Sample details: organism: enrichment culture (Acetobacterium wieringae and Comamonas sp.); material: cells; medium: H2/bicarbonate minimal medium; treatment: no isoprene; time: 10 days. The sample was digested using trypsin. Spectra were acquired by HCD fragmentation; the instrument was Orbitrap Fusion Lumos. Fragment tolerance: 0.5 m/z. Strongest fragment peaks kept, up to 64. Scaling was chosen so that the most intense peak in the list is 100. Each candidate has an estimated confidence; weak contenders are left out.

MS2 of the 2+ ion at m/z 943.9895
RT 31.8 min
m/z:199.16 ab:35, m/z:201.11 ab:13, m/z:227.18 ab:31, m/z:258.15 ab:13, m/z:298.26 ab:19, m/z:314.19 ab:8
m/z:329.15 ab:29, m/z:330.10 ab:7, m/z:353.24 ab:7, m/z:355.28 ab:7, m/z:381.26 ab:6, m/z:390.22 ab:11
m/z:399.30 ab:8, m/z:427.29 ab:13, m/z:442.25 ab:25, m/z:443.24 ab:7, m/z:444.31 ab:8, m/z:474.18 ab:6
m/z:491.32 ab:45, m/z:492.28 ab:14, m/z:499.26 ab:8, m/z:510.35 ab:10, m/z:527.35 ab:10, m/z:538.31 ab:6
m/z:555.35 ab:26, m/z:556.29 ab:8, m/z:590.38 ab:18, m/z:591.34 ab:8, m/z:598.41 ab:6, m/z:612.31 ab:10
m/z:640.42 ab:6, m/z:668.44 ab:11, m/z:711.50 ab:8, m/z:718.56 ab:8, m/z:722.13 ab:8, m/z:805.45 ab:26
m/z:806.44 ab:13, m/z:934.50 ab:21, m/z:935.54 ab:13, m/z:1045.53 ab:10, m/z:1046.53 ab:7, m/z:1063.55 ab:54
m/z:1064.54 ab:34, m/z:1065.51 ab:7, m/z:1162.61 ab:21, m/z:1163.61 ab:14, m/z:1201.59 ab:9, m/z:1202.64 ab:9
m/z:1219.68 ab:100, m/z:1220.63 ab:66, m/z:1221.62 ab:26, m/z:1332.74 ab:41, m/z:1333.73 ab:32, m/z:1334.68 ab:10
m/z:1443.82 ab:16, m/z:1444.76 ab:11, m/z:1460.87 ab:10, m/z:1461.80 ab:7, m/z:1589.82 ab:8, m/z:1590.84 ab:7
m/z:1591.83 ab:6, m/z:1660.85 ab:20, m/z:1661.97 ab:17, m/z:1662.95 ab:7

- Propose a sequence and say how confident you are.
  IIAEQLGVEESQVTNEK
Match probability: 99%

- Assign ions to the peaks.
    199.16 a2
  227.18 b2
  258.15 y2-H2O
  298.26 b3
  390.22 y3
  399.30 a4
  427.29 b4
  474.18 y4-NH3
  491.32 y4
  492.28 y4 iso1
  527.35 a5
  538.31 b5-NH3
  555.35 b5
  556.29 b5 iso1
  590.38 y5
  591.34 y5 iso1
  640.42 a6
  668.44 b6
  718.56 y6
  722.13 y13-H2O++
  805.45 y7
  806.44 y7 iso1
  934.50 y8
  1045.53 y9-H2O
  1063.55 y9
  1064.54 y9 iso1
  1162.61 y10
  1163.61 y10 iso1
  1201.59 y11-H2O
  1219.68 y11
  1220.63 y11 iso1
  1332.74 y12
  1333.73 y12 iso1
  1443.82 y13-NH3
  1444.76 y13-NH3 iso1
  1460.87 y13
  1461.80 y13 iso1
  1589.82 y14
  1590.84 y14 iso1
  1660.85 y15
  1661.97 y15 iso1